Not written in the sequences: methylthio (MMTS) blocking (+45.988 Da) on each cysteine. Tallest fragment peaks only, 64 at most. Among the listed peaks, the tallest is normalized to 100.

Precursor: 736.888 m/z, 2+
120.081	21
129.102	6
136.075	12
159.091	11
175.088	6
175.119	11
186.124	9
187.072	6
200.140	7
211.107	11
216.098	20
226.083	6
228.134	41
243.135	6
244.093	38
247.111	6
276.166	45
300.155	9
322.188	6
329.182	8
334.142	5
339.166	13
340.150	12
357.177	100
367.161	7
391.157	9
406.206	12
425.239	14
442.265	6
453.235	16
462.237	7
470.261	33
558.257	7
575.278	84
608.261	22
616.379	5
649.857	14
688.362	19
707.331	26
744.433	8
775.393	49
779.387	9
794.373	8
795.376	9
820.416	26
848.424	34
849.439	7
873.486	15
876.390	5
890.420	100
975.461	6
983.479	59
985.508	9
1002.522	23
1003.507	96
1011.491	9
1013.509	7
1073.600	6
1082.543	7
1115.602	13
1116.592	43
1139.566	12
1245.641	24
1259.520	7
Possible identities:
* INELLDSLPSDTR | 0.99
Formula: C62H105N17O24 | Calculated mass: 1471.7518 Da | From protein: Plasma protease C1 inhibitor (Serping1, Q6P734) | Residues: 279-291 | Precursor neutral mass: 1471.761 Da | Residues whose order the peaks leave open: I1-N2, P9-D11
Fragment matches:
120.081	21 = unassigned
129.102	6 = unassigned
136.075	12 = unassigned
159.091	11 = unassigned
175.088	6 = unassigned
175.119	11 = y1
186.124	9 = unassigned
187.072	6 = unassigned
200.140	7 = a2
211.107	11 = b2-NH3
216.098	20 = unassigned
226.083	6 = unassigned
228.134	41 = b2
243.135	6 = EL internal
244.093	38 = unassigned
247.111	6 = unassigned
276.166	45 = y2
300.155	9 = unassigned
322.188	6 = unassigned
329.182	8 = a3
334.142	5 = unassigned
339.166	13 = b3-H2O
340.150	12 = b3-NH3
357.177	100 = b3
367.161	7 = unassigned
391.157	9 = unassigned
406.206	12 = unassigned
425.239	14 = unassigned
442.265	6 = a4
453.235	16 = b4-NH3
462.237	7 = unassigned
470.261	33 = b4
558.257	7 = unassigned
575.278	84 = y5
608.261	22 = unassigned
616.379	5 = unassigned
649.857	14 = unassigned
688.362	19 = y6
707.331	26 = unassigned
744.433	8 = unassigned
775.393	49 = y7
779.387	9 = unassigned
794.373	8 = unassigned
795.376	9 = unassigned
820.416	26 = unassigned
848.424	34 = unassigned
849.439	7 = unassigned
873.486	15 = unassigned
876.390	5 = unassigned
890.420	100 = y8
975.461	6 = unassigned
983.479	59 = unassigned
985.508	9 = unassigned
1002.522	23 = unassigned
1003.507	96 = y9
1011.491	9 = unassigned
1013.509	7 = unassigned
1073.600	6 = unassigned
1082.543	7 = unassigned
1115.602	13 = unassigned
1116.592	43 = y10
1139.566	12 = unassigned
1245.641	24 = y11
1259.520	7 = unassigned
Probably mixed in: ENLLEEQGSIALR/2 at m/z 736.39, with 244.093 = b2; 616.379 = y6; 744.433 = y7; 1002.522 = y9; 1115.602 = y10

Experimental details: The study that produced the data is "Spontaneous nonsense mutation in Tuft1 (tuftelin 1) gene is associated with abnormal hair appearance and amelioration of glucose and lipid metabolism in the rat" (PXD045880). The origin of the sample is Rattus norvegicus. Sample details: strain: BXH6 recombinant inbred; material: liver; genotype: Tuft1 nonsense mutant. The peptides result from digestion with trypsin. Measured on Orbitrap Exploris 480 (HCD).